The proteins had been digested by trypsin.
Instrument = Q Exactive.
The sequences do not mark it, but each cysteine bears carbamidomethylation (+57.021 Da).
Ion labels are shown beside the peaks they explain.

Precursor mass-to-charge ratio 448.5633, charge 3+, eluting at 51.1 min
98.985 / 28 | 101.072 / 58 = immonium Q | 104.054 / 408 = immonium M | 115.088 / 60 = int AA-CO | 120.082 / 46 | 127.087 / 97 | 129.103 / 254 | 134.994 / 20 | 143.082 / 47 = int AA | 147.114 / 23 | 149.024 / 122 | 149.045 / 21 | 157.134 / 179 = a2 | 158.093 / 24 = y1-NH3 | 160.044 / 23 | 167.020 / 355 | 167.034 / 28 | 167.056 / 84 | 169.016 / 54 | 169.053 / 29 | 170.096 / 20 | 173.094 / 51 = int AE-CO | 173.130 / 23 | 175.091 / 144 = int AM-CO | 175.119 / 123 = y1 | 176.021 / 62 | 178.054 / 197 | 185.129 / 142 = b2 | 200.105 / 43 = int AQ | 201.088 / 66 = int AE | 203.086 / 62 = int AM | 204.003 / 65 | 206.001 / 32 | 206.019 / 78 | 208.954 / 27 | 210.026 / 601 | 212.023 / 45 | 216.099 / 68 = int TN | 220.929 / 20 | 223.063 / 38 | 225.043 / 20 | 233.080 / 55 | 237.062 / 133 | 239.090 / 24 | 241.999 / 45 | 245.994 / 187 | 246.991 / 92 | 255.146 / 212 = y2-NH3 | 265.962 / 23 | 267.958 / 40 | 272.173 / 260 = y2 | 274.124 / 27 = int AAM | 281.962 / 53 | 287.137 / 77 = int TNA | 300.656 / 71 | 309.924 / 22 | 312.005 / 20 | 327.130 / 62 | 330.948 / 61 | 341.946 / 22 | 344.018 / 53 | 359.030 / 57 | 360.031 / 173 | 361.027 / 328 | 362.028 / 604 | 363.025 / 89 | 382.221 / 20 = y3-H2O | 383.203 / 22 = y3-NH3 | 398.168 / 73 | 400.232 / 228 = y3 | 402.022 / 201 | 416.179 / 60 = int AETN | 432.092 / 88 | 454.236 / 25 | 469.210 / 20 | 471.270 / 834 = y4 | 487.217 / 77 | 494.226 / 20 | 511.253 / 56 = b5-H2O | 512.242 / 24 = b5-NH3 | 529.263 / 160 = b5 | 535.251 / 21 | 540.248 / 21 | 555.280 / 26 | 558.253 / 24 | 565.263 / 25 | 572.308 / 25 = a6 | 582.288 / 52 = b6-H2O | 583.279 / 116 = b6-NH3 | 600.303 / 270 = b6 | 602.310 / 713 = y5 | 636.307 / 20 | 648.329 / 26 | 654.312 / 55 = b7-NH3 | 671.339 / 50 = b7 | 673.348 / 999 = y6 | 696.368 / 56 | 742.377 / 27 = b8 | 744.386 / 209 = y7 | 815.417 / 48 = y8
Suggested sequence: LAETNAAAMAQPR (0.99)
Modifications: none
Matched intensity: 53%
Bonds covered: 9 of 12
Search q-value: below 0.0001
Neutral mass: 1342.668 Da
Order not shown by the fragments: L1-A2, E3-N5